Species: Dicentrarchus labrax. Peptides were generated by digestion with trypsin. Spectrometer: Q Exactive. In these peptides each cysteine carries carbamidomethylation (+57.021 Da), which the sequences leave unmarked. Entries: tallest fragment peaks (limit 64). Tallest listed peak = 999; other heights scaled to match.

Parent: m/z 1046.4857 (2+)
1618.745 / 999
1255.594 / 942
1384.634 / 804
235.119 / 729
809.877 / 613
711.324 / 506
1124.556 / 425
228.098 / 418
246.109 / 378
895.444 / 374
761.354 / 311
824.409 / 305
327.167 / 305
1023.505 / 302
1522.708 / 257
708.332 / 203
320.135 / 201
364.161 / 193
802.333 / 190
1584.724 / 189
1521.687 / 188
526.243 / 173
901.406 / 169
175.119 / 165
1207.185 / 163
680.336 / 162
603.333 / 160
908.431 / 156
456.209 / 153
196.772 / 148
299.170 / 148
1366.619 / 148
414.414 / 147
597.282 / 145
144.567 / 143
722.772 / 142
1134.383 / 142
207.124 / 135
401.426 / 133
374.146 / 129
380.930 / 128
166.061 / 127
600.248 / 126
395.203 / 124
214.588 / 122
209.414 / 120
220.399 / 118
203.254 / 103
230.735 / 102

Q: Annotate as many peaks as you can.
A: y(1) +R = 175.119, y(3) +GY = 395.203, y(4) +M = 526.243, y(5) +A = 597.282, y(6) +N = 711.324, y(7) +I = 824.409, y(8) +A = 895.444, y(9) +Q = 1023.505, y(10) +T = 1124.556, y(11) +M = 1255.594, y(12) +E = 1384.634, y(13) +H = 1521.687, y(13)++ = 761.354, y(14) +P = 1618.745, y(14)++ = 809.877, b(3) +SGT = 246.109, b(7) = 708.332, y(12)-H2O = 1366.619, b(3)-H2O = 228.098, b(4)-H2O = 327.167, b(5)-H2O = 456.209, a(7) = 680.336, int(PH-CO) = 207.124, int(PH) = 235.119, int(AIN) = 299.170, int(EPH) = 364.161

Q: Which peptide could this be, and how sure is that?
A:
#1 SGTVEPHEMTQAINAMGYR (high, 99%)

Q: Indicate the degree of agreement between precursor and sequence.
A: With a calculated m/z of 1046.4830, the error comes to +2.6 ppm.